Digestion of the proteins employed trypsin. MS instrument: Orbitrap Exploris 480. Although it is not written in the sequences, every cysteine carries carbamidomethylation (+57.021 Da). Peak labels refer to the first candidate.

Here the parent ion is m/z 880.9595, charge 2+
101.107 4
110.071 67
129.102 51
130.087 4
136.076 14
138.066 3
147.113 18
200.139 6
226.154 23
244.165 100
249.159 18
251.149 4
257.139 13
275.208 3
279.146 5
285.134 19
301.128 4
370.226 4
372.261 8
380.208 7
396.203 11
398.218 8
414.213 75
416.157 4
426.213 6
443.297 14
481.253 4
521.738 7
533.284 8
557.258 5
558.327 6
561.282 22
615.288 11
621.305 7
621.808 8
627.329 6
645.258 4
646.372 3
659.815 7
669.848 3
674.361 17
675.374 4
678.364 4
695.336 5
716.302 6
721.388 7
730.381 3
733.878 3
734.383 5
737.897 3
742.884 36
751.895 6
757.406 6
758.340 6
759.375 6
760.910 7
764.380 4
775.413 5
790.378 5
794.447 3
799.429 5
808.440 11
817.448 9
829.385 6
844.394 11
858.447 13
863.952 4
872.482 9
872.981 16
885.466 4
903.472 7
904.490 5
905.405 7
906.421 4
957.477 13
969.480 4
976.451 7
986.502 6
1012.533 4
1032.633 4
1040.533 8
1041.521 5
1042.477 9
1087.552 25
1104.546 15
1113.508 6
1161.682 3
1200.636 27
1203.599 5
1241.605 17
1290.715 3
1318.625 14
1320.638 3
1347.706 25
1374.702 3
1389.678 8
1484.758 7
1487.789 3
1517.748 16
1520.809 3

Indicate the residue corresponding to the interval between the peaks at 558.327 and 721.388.
The distance between the peaks is 163.061, which fits the residue mass of tyrosine (Y), 163.063.

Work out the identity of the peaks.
[(147.113, "y1 +K"), (244.165, "y2 +P"), (372.261, "y3 +K"), (443.297, "y4 +A"), (558.327, "y5 +D"), (721.388, "y6 +Y"), (858.447, "y7 +H"), (986.502, "y8 +Q"), (1087.552, "y9 +T"), (1200.636, "y10 +L"), (1347.706, "y11 +F"), (1484.758, "y12 +H"), (742.884, "y12 2+"), (799.429, "y13 2+ +I"), (414.213, "b3 +YIH"), (561.282, "b4 +F"), (674.361, "b5 +L"), (775.413, "b6 +T"), (903.472, "b7 +Q"), (1040.533, "b8 +H"), (1203.599, "b9 +Y"), (1318.625, "b10 +D"), (659.815, "b10 2+"), (695.336, "b11 2+ +A"), (1517.748, "b12 +K"), (759.375, "b12 2+"), (129.102, "y1-H2O"), (130.087, "y1-NH3"), (226.154, "y2-H2O"), (969.480, "y8-NH3"), (733.878, "y12-H2O 2+"), (396.203, "b3-H2O"), (757.406, "b6-H2O"), (885.466, "b7-H2O"), (249.159, "a2"), (533.284, "a4"), (646.372, "a5"), (1012.533, "a8"), (200.139, "internal AK"), (251.149, "internal IH"), (257.139, "internal HF-CO"), (285.134, "internal HF"), (301.128, "internal HY"), (398.218, "internal IHF"), (416.157, "internal HYD"), (101.107, "imm. K"), (110.071, "imm. H"), (136.076, "imm. Y"), (734.383, "y12-H2O 2+ isotope")]

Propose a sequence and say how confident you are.
YIHFLTQHYDAKPK (confidence 0.99)

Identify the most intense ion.
m/z 244.165 represents y2, namely the last 2 residues (PK), charge 1+.

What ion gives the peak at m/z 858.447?
Peak m/z 858.447 -> y7: the last 7 residues (HYDAKPK), charge 1+.